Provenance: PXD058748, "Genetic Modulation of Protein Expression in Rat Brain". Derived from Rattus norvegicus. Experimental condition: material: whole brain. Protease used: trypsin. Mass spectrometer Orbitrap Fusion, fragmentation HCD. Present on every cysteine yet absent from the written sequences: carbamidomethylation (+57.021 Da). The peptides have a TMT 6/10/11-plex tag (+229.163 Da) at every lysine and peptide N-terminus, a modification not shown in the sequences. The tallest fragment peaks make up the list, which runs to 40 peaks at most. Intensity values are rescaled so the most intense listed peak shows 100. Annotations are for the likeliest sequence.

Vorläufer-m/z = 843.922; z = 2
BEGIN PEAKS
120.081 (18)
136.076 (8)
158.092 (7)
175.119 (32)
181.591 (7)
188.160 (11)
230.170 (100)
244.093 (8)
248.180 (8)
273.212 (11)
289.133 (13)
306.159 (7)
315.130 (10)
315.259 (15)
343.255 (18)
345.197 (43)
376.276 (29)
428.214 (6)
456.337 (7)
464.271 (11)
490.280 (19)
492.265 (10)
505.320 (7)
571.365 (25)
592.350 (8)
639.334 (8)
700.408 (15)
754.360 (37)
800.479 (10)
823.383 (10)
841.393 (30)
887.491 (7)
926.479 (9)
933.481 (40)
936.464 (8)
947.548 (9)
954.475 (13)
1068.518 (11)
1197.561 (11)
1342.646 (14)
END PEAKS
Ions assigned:
120.081	F immonium
158.092	y1-NH3
175.119	y1
230.170	intact tag
244.093	int(NE)
289.133	y2-NH3
306.159	y2
315.130	int(NEA)
345.197	b1
428.214	int(LNEA)
464.271	a2
490.280	y4
492.265	b2
639.334	b3
754.360	b4
823.383	b5-H2O
841.393	b5
926.479	a6
933.481	y8
936.464	b6-H2O
954.475	b6
1068.518	b7
1197.561	b8
1342.646	y11
Best match: DFFDSLNEAIMR
Reliability: 99%
Modified residues: only the fixed ones; Chemical formula: C72[13C]4H116N17[15N]O23S; Calculated mass: 1685.8286 Da; Intensity explained: 71%; Bonds covered: 10 of 11; Protein: Excitatory amino acid transporter 4 (Slc1a6, O35921); Residues: 291-302; Species: Rattus norvegicus; Observed mass: 1685.829 Da; Stretches of unproven order: A9-I10